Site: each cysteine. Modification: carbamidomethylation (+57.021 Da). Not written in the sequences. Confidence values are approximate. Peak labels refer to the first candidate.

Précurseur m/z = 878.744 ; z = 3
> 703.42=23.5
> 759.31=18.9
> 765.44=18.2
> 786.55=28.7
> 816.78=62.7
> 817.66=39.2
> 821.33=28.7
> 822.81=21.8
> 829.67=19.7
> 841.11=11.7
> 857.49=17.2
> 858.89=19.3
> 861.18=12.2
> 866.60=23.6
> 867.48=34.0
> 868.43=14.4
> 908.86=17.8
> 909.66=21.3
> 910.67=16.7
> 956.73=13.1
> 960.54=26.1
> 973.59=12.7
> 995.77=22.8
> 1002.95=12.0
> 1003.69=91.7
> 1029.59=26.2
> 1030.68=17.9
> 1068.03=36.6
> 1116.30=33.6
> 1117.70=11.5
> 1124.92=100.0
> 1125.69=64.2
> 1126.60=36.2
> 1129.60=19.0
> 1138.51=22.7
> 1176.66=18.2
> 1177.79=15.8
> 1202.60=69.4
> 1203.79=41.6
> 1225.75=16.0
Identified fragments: -
Proposed sequence: not identified

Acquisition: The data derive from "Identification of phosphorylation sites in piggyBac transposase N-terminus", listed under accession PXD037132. Biological source: Homo sapiens. Data acquired on LTQ Orbitrap Velos. Fragment tolerance: 0.5 m/z.